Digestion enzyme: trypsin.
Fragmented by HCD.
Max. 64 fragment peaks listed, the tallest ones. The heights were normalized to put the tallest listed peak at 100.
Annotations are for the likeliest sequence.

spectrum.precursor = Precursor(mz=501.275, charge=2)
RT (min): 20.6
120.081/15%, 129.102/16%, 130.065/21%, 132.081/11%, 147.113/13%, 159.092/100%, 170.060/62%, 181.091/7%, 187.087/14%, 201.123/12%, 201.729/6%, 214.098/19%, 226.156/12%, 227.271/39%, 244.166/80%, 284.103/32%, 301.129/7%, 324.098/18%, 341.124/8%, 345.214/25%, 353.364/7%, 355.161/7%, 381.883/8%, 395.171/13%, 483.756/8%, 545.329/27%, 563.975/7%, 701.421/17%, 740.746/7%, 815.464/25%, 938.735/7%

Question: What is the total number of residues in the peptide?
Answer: Residues: 9.

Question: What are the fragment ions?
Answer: 129.102: y1-18, 147.113: y1, 159.092: W immonium, 201.123: internal-VT, 226.156: y2-18, 244.166: y2, 284.103: b2-17, 301.129: b2, 341.124: b3-17, 345.214: y3, 545.329: y5, 701.421: y7, 815.464: y8

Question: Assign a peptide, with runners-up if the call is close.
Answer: {"WNGVTVTPK": "99%"}

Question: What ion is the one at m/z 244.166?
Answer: m/z 244.166 is assigned as y2, that is, the last 2 residues (PK), charge 1+.

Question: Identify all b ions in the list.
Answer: b2.

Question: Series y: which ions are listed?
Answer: y1, y2, y3, y5, y7 and y8.

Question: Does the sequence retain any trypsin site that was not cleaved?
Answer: No missed sites.